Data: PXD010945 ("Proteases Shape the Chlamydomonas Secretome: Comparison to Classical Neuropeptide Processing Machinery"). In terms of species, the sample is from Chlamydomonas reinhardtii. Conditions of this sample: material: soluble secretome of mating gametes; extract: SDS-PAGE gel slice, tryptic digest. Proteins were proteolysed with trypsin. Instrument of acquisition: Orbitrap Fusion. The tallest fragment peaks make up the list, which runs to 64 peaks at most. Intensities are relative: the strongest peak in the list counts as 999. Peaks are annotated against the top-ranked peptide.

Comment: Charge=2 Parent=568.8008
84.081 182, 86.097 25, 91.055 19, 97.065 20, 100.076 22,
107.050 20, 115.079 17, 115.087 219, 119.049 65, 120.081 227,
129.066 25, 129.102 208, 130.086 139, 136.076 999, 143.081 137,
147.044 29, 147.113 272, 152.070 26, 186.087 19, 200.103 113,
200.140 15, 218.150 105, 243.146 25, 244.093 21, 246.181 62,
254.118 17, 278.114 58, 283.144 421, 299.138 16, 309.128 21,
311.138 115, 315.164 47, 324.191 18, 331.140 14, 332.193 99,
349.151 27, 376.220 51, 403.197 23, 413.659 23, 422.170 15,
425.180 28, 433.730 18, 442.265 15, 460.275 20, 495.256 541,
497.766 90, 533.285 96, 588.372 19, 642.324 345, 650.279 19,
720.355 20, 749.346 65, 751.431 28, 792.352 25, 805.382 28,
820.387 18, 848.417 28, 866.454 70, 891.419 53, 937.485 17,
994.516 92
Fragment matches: 147.113 -> y1, 246.181 -> y2, 460.275 -> y4, 588.372 -> y5, 751.431 -> y6, 376.220 -> y6++, 866.454 -> y7, 433.730 -> y7++, 994.516 -> y9, 497.766 -> y9++, 533.285 -> y10++, 143.081 -> b2, 200.103 -> b3, 792.352 -> b8, 891.419 -> b9, 129.102 -> y1-H2O, 130.086 -> y1-NH3, 442.265 -> y4-H2O, 115.087 -> a2, 129.066 -> AG internal, 244.093 -> GAD internal, 84.081 -> K-NH3 immonium, 136.076 -> Y immonium
Ranked matches:
- AAGADYKDVVK | 0.99
Calculated mass: 1135.5873 Da
Matched intensity: 53%
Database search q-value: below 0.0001
Source protein: Uncharacterized protein (CHLRE_16g669650v5, A0A2K3CUA7)
Position in protein: 106-116
Species: Chlamydomonas reinhardtii
Neutral mass: 1135.587 Da
Residues the ladder does not order: none